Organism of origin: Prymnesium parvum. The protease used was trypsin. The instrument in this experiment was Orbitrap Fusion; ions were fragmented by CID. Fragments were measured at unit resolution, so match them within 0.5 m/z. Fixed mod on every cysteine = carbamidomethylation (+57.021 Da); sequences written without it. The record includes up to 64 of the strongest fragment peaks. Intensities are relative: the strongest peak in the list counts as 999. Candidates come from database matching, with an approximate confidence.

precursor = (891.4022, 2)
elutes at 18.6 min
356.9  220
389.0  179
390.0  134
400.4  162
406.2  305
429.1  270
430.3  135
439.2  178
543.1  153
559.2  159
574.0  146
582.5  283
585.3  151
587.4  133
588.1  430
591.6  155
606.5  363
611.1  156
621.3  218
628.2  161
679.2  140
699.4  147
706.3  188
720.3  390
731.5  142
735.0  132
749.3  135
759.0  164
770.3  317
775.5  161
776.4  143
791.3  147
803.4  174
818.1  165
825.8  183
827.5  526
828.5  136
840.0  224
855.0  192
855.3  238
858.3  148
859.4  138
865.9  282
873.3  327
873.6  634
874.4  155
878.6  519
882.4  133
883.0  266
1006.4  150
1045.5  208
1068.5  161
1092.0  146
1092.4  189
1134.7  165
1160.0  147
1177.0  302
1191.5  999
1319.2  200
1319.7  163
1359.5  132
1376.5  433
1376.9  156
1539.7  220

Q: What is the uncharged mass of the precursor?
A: (m/z − 1.00728) × 2 = 1780.790 Da.

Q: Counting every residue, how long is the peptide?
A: Residue count: 17.

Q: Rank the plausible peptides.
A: NQYGQGQQSANSSSTPK [99%]

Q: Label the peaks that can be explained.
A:
1191.5	y12
878.6	y9
1376.5	y14
720.3	y7
606.5	y6
770.3	y15(2+)
406.2	b3
1539.7	y15
1045.5	b10-NH3
389.0	b3-NH3
1134.7	y11
1319.7	y13
1006.4	y10
791.3	y8
882.4	prec-H2O(2+)

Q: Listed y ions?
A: y6, y7, y8, y9, y10, y11, y12, y13, y14 and y15.

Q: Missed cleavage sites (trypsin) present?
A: Missed cleavages: none.

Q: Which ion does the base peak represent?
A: m/z 1191.5 represents y12, namely the last 12 residues (GQQSANSSSTPK), charge 1+.